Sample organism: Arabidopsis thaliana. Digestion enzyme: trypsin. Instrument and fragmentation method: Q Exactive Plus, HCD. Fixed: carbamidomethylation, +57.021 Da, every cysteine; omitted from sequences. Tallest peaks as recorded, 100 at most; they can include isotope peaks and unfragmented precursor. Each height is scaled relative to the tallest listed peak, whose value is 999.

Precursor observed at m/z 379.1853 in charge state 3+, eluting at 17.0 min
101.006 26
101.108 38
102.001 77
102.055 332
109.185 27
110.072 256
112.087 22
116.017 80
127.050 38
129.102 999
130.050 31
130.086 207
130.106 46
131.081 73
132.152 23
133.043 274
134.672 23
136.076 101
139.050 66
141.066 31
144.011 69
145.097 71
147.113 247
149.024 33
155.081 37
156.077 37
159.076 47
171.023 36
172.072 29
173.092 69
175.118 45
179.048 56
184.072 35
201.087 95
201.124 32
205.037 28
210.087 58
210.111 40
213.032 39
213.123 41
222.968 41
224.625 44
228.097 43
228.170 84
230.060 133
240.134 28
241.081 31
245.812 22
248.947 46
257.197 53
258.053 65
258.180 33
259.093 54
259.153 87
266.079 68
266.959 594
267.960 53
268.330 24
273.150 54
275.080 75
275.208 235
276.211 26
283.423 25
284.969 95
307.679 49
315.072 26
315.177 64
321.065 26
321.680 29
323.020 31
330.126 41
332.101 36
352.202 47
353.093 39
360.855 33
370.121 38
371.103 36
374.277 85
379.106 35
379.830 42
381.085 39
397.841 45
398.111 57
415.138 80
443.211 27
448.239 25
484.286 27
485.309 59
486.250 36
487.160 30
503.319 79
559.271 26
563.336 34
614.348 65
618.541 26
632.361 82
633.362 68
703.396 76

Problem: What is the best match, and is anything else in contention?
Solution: CNGTAEEVKK
Estimated probability: 99%

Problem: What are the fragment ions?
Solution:
147.113 → y1
275.208 → y2
374.277 → y3
503.319 → y4
632.361 → y5
703.396 → y6
352.202 → y6²⁺
275.080 → b2
332.101 → b3
129.102 → y1-H2O
130.086 → y1-NH3
257.197 → y2-H2O
258.180 → y2-NH3
485.309 → y4-H2O
614.348 → y5-H2O
307.679 → y5-H2O²⁺
258.053 → b2-NH3
315.072 → b3-NH3
415.138 → b4-H2O
487.160 → b5-NH3
133.043 → a1
101.108 → imm K
102.055 → imm E
130.106 → y1-H2O+i
276.211 → y2+i
633.362 → y5+i

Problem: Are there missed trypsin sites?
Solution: 1, C-terminal to K9.

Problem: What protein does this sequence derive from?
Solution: Triosephosphate isomerase, cytosolic (CTIMC, P48491), residues 13 to 22.